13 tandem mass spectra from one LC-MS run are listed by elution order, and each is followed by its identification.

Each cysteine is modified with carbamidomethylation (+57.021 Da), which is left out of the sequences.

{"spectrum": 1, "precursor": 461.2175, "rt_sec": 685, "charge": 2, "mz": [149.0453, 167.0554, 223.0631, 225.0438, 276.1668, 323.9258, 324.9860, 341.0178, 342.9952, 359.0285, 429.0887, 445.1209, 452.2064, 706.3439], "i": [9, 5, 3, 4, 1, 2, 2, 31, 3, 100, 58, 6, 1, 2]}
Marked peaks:
  276.1668 y2
  706.3439 y6
  452.2064 prec-H2O²⁺
Potential peptides: {"QSSDDLTR": "90%"}

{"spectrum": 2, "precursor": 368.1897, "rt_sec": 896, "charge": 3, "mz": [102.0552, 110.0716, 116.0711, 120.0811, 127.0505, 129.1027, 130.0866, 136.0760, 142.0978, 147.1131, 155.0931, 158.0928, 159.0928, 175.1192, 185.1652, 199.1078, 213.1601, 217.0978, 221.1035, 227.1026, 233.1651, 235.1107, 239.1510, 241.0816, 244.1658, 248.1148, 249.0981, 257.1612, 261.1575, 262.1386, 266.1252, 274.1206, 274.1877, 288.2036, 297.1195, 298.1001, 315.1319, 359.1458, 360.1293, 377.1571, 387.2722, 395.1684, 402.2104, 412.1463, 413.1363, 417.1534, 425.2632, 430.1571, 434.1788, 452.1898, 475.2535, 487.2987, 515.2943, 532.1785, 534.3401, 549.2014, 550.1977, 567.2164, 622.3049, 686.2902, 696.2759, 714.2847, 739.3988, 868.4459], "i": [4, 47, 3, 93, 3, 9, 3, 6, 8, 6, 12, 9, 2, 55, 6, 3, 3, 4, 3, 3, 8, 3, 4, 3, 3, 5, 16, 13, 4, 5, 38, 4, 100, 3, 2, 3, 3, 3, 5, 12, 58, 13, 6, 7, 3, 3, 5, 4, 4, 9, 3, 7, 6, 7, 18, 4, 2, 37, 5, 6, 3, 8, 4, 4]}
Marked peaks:
  175.1192 y1
  288.2036 y2
  425.2632 y3
  739.3988 y5
  868.4459 y6
  158.0928 y1-NH3
  102.0552 imm(E)
  110.0716 imm(H)
  159.0928 imm(W)
Potential peptides: {"HPEWQHLR": "95%"}

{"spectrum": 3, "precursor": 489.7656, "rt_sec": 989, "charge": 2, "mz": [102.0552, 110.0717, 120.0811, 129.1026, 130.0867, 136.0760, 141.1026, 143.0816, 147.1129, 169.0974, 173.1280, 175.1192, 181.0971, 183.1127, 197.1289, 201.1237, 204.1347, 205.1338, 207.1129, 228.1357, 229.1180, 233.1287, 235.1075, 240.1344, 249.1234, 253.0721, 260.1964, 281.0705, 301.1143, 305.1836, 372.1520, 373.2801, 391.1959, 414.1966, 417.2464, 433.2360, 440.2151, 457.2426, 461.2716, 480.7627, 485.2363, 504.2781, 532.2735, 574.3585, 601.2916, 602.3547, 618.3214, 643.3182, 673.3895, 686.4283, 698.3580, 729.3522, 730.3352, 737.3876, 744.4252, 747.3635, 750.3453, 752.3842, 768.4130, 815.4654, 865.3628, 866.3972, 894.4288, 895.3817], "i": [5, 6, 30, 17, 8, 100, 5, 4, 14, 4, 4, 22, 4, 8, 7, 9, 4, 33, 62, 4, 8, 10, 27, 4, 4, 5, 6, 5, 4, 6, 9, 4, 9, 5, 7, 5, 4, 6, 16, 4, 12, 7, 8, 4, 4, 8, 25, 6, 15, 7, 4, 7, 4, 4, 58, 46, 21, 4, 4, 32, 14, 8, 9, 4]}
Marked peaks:
  147.1129 y1
  260.1964 y2
  373.2801 y3
  602.3547 y5
  673.3895 y6
  744.4252 y7
  815.4654 y8
  235.1075 b2
  129.1026 y1-H2O
  130.0867 y1-NH3
  207.1129 a2
  480.7627 prec-H2O²⁺
  143.0816 AA internal
  201.1237 DL-CO internal
  229.1180 DL internal
  301.1143 AND internal
  372.1520 AAND internal
  414.1966 ANDL internal
  136.0760 imm(Y)
Potential peptides: {"YAAANDLIK": "99%"}

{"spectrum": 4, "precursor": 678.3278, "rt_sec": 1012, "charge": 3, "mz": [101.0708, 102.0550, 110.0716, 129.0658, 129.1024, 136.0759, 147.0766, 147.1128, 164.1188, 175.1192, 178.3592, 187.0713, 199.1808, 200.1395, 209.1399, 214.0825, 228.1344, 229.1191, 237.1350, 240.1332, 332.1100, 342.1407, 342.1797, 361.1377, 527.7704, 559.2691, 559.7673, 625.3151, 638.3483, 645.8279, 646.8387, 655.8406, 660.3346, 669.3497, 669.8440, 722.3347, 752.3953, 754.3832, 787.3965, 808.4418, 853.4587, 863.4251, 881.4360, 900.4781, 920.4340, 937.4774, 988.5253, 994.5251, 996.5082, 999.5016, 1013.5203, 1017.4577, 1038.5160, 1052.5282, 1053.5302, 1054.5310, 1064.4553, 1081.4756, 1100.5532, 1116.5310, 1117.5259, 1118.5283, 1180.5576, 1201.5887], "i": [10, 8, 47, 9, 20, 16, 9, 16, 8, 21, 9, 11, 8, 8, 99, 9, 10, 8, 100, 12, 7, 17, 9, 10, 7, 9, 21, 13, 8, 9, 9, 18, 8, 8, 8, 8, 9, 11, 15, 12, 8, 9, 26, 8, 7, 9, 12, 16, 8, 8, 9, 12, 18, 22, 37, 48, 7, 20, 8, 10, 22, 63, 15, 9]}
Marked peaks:
  175.1192 y1
  722.3347 y6
  1081.4756 y9
  1180.5576 y10
  342.1797 b3
  754.3832 b7
  853.4587 b8
  1064.4553 y9-NH3
  1116.5310 y10-CH4SO
  101.0708 imm(Q)
  102.0550 imm(E)
Potential peptides: {"VNQVGQQVVEETNAM[Oxidation]SQR": "90%"}

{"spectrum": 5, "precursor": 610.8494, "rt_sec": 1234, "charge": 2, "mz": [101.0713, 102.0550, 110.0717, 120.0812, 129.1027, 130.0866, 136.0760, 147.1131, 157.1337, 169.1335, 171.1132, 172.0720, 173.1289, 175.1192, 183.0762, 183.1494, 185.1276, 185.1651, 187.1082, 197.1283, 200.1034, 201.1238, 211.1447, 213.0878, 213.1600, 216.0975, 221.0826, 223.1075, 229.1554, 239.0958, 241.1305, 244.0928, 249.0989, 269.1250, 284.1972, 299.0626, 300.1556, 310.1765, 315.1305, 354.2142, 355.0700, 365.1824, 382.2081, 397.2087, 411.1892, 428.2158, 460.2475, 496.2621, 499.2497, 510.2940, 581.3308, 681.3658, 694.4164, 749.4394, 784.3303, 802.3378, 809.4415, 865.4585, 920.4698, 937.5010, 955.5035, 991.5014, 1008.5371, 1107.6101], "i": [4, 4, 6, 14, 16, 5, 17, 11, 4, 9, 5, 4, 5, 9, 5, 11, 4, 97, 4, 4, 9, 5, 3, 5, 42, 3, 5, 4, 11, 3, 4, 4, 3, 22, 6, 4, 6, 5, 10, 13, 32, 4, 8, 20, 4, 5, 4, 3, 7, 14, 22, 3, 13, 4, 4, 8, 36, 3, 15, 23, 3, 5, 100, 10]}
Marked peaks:
  147.1131 y1
  310.1765 y2
  397.2087 y3
  510.2940 y4
  581.3308 y5
  694.4164 y6
  809.4415 y7
  937.5010 y8
  1008.5371 y9
  1107.6101 y10
  213.1600 b2
  284.1972 b3
  129.1027 y1-H2O
  130.0866 y1-NH3
  920.4698 y8-NH3
  460.2475 y8-H2O²⁺
  496.2621 y9-NH3²⁺
  185.1651 a2
  157.1337 IA-CO internal
  171.1132 VA internal
  173.1289 LS-CO internal
  185.1276 IA internal
  200.1034 AQ internal
  201.1238 LS internal
  216.0975 QD-CO internal
  244.0928 QD internal
  300.1556 DIA internal
  315.1305 AQD internal
  428.2158 AQDI internal
  101.0713 imm(Q)
  136.0760 imm(Y)
Potential peptides: {"LVAQDIALSYK": "99%"}

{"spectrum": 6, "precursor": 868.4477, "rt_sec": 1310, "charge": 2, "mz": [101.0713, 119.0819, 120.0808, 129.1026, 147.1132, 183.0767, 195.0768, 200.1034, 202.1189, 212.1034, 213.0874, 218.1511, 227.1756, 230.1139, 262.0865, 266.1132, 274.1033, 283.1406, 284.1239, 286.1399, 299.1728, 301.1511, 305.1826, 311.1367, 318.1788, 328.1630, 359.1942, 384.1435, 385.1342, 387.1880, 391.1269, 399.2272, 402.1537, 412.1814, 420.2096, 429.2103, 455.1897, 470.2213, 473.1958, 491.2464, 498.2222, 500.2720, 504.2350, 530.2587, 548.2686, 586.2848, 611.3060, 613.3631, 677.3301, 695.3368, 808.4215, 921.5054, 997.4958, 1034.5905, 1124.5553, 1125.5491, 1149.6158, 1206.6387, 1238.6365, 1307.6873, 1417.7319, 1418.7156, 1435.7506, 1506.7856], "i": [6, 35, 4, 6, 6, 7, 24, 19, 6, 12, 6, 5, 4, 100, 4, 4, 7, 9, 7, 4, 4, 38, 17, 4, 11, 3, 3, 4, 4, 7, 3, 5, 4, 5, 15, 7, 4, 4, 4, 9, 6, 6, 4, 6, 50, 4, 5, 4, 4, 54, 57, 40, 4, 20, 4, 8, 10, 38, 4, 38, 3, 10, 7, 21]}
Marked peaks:
  147.1132 y1
  218.1511 y2
  305.1826 y3
  420.2096 y4
  491.2464 y5
  548.2686 y6
  695.3368 y7
  808.4215 y8
  921.5054 y9
  1034.5905 y10
  1149.6158 y11
  1206.6387 y12
  1307.6873 y13
  1435.7506 y14
  1506.7856 y15
  230.1139 b2
  301.1511 b3
  429.2103 b4
  530.2587 b5
  129.1026 y1-H2O
  677.3301 y7-H2O
  1417.7319 y14-H2O
  1418.7156 y14-NH3
  212.1034 b2-H2O
  213.0874 b2-NH3
  283.1406 b3-H2O
  284.1239 b3-NH3
  412.1814 b4-NH3
  202.1189 a2
  200.1034 QA internal
  227.1756 II internal
  274.1033 TGD internal
  286.1399 GDI internal
  328.1630 QAQ internal
  387.1880 TGDI internal
  399.2272 GDII internal
  101.0713 imm(Q)
  120.0808 imm(F)
Potential peptides: {"TQAQTGDIILFGADSAK": "99%"}

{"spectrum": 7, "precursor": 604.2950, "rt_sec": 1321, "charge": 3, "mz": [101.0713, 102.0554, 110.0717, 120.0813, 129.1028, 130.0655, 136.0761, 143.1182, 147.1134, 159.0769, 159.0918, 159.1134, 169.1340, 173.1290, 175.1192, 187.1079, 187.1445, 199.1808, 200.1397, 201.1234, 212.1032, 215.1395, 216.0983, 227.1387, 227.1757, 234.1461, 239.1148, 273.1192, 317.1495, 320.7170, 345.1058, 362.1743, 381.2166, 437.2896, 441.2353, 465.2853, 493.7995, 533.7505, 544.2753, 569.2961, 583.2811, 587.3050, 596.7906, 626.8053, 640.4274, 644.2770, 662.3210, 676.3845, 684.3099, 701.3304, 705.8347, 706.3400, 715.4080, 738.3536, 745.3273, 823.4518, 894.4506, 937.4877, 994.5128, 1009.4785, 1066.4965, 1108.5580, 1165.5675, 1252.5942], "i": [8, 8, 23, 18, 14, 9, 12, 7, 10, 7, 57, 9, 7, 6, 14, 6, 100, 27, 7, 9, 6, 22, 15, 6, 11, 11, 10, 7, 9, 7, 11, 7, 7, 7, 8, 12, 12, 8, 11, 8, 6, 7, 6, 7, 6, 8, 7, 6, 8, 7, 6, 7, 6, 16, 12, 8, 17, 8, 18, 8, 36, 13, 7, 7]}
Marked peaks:
  147.1134 y1
  234.1461 y2
  381.2166 y3
  544.2753 y4
  738.3536 y6
  894.4506 y8
  1009.4785 y9
  1066.4965 y10
  533.7505 y10²⁺
  1165.5675 y11
  583.2811 y11²⁺
  1252.5942 y12
  626.8053 y12²⁺
  662.3210 y13²⁺
  705.8347 y14²⁺
  215.1395 b2
  129.1028 y1-H2O
  187.1445 a2
  159.0769 SA internal
  159.1134 SV-CO internal
  187.1079 SV internal
  110.0717 imm(H)
  120.0813 imm(F)
  136.0761 imm(Y)
  159.0918 imm(W)
  706.3400 y14²⁺ isotope
Potential peptides: {"TLWSASVGDGVGHYFSK": "99%"}

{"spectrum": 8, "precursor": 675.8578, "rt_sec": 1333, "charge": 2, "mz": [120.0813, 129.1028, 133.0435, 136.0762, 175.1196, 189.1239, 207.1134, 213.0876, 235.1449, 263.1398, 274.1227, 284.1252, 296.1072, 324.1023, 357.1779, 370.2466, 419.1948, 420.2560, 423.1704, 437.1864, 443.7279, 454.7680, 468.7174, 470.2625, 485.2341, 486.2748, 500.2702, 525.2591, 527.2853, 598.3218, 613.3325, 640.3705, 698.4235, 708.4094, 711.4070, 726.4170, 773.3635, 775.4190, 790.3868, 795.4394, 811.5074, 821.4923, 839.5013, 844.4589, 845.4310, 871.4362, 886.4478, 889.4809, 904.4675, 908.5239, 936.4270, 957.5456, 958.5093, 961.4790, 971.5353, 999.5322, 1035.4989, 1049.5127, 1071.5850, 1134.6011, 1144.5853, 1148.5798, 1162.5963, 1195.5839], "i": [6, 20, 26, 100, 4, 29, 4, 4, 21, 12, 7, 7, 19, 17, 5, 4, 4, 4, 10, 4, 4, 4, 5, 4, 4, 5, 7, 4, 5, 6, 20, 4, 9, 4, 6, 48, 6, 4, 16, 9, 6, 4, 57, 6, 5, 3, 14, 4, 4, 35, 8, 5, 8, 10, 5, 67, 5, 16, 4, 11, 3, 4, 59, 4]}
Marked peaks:
  189.1239 y2
  370.2466 b4
  613.3325 b7
  726.4170 b8
  839.5013 b9
  420.2560 b9²⁺
  999.5322 b10
  500.2702 b10²⁺
  1162.5963 b11
  708.4094 b8-H2O
  821.4923 b9-H2O
  1144.5853 b11-H2O
  698.4235 a8
  811.5074 a9
  971.5353 a10
  1134.6011 a11
  235.1449 YV-CO internal
  263.1398 YV internal
  274.1227 IC internal
  296.1072 CY-CO internal
  324.1023 CY internal
  357.1779 LGGE internal
  423.1704 CYV internal
  437.1864 ICY internal
  133.0435 imm(C(cam))
  136.0762 imm(Y)
Potential peptides: {"KAGLGGEIICYVA": "99%"}

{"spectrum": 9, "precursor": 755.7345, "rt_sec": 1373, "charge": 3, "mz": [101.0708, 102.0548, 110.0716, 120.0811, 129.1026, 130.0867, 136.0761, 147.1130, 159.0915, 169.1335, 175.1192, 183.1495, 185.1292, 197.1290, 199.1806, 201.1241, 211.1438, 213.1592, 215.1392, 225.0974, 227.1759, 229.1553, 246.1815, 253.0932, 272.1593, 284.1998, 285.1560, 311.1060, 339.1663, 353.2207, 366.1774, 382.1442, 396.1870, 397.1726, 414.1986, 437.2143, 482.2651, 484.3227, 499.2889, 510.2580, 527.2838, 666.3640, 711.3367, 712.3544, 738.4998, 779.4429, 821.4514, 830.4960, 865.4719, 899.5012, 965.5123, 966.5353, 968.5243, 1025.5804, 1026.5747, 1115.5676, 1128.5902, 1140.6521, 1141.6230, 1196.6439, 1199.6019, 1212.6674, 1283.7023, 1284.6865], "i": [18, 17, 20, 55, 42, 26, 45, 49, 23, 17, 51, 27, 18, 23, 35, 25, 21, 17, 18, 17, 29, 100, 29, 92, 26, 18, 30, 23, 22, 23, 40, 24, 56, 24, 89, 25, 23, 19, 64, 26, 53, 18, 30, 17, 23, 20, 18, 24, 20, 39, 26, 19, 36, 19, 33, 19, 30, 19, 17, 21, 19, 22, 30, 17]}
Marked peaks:
  147.1130 y1
  246.1815 y2
  253.0932 b2
  366.1774 b3
  437.2143 b4
  129.1026 y1-H2O
  130.0867 y1-NH3
  229.1553 y2-NH3
  225.0974 a2
  284.1998 LAV internal
  102.0548 imm(E)
  110.0716 imm(H)
  120.0811 imm(F)
Potential peptides: {"DHLAVFEEALENVRPAVEVK": "90%"}

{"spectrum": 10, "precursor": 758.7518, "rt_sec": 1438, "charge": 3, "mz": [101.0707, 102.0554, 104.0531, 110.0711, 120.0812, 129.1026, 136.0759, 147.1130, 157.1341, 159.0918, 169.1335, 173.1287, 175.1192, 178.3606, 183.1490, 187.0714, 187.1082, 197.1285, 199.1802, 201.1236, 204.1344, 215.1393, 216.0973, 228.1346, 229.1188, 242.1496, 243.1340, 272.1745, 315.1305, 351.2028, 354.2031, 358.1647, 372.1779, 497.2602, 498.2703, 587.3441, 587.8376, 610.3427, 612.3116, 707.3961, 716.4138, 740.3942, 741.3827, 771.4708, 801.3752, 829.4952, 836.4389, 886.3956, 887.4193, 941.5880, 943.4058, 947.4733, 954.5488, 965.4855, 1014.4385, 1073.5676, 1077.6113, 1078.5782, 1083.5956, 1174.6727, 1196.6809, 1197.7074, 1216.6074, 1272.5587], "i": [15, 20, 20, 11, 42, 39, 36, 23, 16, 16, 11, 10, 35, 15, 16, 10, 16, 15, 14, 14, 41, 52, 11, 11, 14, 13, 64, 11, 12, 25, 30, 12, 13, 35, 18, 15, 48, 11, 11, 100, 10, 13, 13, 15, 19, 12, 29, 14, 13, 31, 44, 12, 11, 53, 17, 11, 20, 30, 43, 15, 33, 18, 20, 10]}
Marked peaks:
  175.1192 y1
  497.2602 y5
  610.3427 y6
  707.3961 y7
  354.2031 y7²⁺
  836.4389 y8
  965.4855 y9
  954.5488 b8
  1083.5956 b9
  1196.6809 b10
  947.4733 y9-H2O
  228.1346 LGG internal
  358.1647 IDE internal
  372.1779 ELE internal
  102.0554 imm(E)
  110.0711 imm(H)
Potential peptides: {"LKELELIDEIIEEPLGGAHR": "90%"}
Another precursor seems to contribute: LEIGEQMMASGNAGCNNFFGK [z=3] - y1 147.1130, y2 204.1344, b2 243.1340, y3 351.2028, y4 498.2703, y5 612.3116, y7 886.3956, y8 943.4058

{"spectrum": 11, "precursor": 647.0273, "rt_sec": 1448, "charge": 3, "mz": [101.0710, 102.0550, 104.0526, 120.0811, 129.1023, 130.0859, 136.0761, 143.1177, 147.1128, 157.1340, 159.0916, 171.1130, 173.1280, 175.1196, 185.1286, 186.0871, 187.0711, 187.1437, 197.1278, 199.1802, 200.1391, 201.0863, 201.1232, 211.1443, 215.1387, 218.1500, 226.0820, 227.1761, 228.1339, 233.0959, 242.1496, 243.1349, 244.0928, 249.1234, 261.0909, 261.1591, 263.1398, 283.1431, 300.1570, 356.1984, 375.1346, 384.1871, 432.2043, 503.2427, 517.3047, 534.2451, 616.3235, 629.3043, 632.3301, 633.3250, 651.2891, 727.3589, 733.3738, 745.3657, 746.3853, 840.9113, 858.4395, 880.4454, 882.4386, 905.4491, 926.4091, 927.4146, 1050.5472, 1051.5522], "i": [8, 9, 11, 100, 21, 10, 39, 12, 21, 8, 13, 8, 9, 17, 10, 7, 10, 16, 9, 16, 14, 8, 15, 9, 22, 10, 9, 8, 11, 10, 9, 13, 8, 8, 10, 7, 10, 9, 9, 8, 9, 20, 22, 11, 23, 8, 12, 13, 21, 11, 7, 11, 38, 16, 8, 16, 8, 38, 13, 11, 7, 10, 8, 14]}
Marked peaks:
  175.1196 y1
  432.2043 y3
  503.2427 y4
  616.3235 y5
  745.3657 y6
  858.4395 y7
  215.1387 b2
  300.1570 y5-NH3²⁺
  727.3589 y6-H2O
  197.1278 b2-H2O
  187.1437 a2
  101.0710 imm(Q)
  102.0550 imm(E)
Potential peptides: {"TLPLVQQLSTLELAPCR": "90%"}

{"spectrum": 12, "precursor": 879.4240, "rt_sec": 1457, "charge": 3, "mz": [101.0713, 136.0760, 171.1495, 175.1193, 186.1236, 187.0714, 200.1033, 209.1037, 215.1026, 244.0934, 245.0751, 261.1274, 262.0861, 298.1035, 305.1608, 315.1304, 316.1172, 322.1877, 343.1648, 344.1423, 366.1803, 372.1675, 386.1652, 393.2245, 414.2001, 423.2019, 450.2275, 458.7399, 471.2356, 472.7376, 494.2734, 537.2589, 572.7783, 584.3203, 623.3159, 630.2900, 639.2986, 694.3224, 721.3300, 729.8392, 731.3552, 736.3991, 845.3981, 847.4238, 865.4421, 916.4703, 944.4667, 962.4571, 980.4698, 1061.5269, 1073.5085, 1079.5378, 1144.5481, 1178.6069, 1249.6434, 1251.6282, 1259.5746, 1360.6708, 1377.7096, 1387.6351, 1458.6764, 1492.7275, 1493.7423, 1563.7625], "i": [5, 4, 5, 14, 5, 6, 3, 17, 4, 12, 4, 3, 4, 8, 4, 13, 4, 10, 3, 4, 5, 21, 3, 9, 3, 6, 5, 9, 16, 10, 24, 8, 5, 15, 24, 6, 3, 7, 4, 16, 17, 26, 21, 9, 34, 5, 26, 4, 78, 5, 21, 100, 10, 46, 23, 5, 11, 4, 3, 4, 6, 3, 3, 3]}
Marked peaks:
  175.1193 y1
  322.1877 y2
  393.2245 y3
  494.2734 y4
  623.3159 y5
  736.3991 y6
  865.4421 y7
  980.4698 y8
  1079.5378 y9
  1178.6069 y10
  1249.6434 y11
  1377.7096 y12
  1492.7275 y13
  1563.7625 y14
  209.1037 b2
  372.1675 b3
  471.2356 b4
  584.3203 b5
  731.3552 b6
  366.1803 b6²⁺
  845.3981 b7
  423.2019 b7²⁺
  944.4667 b8
  472.7376 b8²⁺
  1073.5085 b9
  537.2589 b9²⁺
  1144.5481 b10
  572.7783 b10²⁺
  1259.5746 b11
  630.2900 b11²⁺
  1387.6351 b12
  694.3224 b12²⁺
  1458.6764 b13
  729.8392 b13²⁺
  305.1608 y2-NH3
  847.4238 y7-H2O
  962.4571 y8-H2O
  1061.5269 y9-H2O
  1360.6708 y12-NH3
  414.2001 b7-H2O²⁺
  721.3300 b13-NH3²⁺
  1493.7423 b14-CH4SO
  916.4703 a8
  187.0714 AD internal
  200.1033 QA internal
  215.1026 VD internal
  244.0934 DQ internal
  245.0751 DE internal
  261.1274 LM[Oxidation] internal
  262.0861 M[Oxidation]N internal
  298.1035 EAD-H2O internal
  315.1304 ADQ internal
  316.1172 EAD internal
  386.1652 ADQA internal
  101.0713 imm(Q)
  136.0760 imm(Y)
Potential peptides: {"AHYVLM[Oxidation]NVEADQAVVDELETAFR": "99%"}

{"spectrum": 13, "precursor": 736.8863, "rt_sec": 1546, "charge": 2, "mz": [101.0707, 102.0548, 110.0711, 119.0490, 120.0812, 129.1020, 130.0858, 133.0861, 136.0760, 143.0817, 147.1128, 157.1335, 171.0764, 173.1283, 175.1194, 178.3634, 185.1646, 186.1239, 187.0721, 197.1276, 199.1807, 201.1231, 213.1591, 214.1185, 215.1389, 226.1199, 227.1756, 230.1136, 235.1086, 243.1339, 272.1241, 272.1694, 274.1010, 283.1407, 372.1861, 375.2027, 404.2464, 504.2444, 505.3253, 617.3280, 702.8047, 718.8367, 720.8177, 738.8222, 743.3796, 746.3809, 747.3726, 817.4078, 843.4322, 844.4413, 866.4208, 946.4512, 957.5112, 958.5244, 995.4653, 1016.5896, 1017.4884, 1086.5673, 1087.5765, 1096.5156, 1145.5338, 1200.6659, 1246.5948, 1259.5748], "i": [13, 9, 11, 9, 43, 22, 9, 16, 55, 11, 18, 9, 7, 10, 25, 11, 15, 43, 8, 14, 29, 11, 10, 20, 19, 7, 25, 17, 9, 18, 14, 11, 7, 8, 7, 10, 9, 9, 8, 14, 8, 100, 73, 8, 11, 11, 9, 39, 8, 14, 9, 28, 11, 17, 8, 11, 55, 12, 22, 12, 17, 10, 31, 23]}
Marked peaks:
  175.1194 y1
  375.2027 y3
  504.2444 y4
  617.3280 y5
  817.4078 y7
  946.4512 y8
  1017.4884 y9
  1246.5948 y11
  227.1756 b2
  199.1807 a2
  272.1241 AEA internal
  101.0707 imm(Q)
  102.0548 imm(E)
Potential peptides: {"ILTQAEAEIEAER": "99%"}

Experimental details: The sample derives from Vibrio cholerae O1 biovar El Tor str. N16961. Membrane fractions of Vibrio cholerae wild type, a glpG deletion mutant and an rssP insertion mutant were compared by label-free proteomics. The aim was to find proteins that need the rhomboid proteases GlpG or RssP for membrane localization. Sample conditions: strain: N16961; material: membrane fraction; fraction: gel band 10. Proteolysis: trypsin. Mass spectrometer used: Orbitrap Fusion Lumos.